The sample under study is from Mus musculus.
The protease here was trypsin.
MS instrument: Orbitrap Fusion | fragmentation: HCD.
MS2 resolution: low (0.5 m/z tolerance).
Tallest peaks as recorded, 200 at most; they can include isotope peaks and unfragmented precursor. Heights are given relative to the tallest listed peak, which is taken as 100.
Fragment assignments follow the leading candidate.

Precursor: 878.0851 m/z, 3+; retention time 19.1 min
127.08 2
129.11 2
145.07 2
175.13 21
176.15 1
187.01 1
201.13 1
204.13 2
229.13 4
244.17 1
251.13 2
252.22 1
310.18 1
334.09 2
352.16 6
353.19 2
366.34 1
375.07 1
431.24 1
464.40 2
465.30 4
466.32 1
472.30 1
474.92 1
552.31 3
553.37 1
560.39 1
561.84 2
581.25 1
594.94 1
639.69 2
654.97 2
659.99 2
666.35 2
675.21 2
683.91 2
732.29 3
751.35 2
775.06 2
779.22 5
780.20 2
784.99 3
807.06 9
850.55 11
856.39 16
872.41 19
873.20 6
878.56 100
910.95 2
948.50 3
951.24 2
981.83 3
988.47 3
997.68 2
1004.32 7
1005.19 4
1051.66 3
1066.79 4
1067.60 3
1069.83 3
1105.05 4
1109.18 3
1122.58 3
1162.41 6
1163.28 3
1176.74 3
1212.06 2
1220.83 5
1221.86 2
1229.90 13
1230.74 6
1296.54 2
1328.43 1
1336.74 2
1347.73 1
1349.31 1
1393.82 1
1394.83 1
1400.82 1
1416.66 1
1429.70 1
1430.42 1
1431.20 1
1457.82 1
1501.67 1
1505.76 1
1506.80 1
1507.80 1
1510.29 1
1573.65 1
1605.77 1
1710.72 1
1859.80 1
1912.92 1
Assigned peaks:
* 175.13 = y1+
* 187.01 = a2+
* 310.18 = y2+
* 352.16 = b3+
* 353.19 = b3+ isotope
* 431.24 = y7++
* 465.30 = b4+
* 466.32 = b4+ isotope
* 474.92 = y8++
* 552.31 = b5+
* 553.37 = b5+ isotope
* 675.21 = y5+
* 732.29 = y6+
* 779.22 = b15++
* 807.06 = y22+++
* 872.41 = precursor-H2O+++
* 948.50 = y8+
* 951.24 = b18++
* 988.47 = y18-H2O++
* 997.68 = y18++
* 1105.05 = b21++
* 1162.41 = b22++
* 1229.90 = b23++
* 1296.54 = y11+
* 1336.74 = b13+
* 1393.82 = b14+
* 1394.83 = b14+ isotope
Putative peptide: LTHLSSGKEIGNVGYQSEGHLDC[Dioxidation]R, strong
Modified residues: dioxidation on C23 | Elemental formula: C109H174N34O40S | Precursor mass error: -0.5 ppm | Share of listed intensity explained: 33% | Bond coverage: 15 of 23 | Taxon: Mus musculus | Observed mass: 2631.233 Da